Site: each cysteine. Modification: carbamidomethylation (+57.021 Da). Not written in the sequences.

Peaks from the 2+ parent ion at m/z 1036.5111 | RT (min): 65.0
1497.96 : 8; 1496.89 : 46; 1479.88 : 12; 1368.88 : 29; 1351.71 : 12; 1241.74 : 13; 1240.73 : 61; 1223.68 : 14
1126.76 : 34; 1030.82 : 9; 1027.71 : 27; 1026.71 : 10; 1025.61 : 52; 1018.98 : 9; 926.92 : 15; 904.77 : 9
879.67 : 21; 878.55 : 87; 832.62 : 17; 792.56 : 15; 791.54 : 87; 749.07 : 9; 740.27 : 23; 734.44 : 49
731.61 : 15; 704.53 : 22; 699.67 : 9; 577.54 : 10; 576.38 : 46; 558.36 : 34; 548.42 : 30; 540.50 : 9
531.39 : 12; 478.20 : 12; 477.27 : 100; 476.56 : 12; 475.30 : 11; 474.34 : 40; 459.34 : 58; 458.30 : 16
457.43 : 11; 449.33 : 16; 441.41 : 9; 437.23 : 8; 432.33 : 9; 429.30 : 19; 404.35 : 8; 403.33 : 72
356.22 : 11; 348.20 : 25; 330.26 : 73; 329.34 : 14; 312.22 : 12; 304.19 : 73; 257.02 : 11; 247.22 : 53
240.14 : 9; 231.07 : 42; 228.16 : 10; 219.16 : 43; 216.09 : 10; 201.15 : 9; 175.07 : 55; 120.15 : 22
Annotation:
175.07 y1
219.16 a2
247.22 b2
304.19 y2
330.26 b3-H2O
348.20 b3
403.33 y3
404.35 y3 13C
449.33 a4
457.43 y4-NH3
459.34 b4-H2O
474.34 y4
475.30 y4 13C
477.27 b4
478.20 b4 13C
548.42 a5
558.36 b5-H2O
576.38 b5
577.54 b5 13C
704.53 b6
734.44 y6
749.07 y13(2+)
791.54 y7
792.56 y7 13C
832.62 b7
878.55 y8
879.67 y8 13C
1025.61 y9
1026.71 y9 13C
1027.71 precursor-H2O(2+)
1126.76 y10
1223.68 y11-NH3
1240.73 y11
1241.74 y11 13C
1351.71 y12-NH3
1368.88 y12
1479.88 y13-NH3
1496.89 y13
1497.96 y13 13C
Best hit: FVTEVQQNTFSGPYAVER
Conf.: very strong, 99%
Modifications: none; Molecular formula: C93H138N24O30; Calculated mass: 2071.0011 Da; Share of listed intensity explained: 81%; Bond coverage: 15 of 17; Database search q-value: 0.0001; Residues the ladder does not order: F1-V2, P13-Y14

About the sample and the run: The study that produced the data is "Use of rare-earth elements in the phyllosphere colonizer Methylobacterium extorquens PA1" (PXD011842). Organism of origin: Methylorubrum extorquens PA1. Conditions of this sample: strain: PA1; material: bacterial cells. Peptides were produced with trypsin as the protease. Fragment spectra were generated by HCD and measured on Orbitrap Fusion. Fragment masses are of low resolution, good to about 0.5 m/z.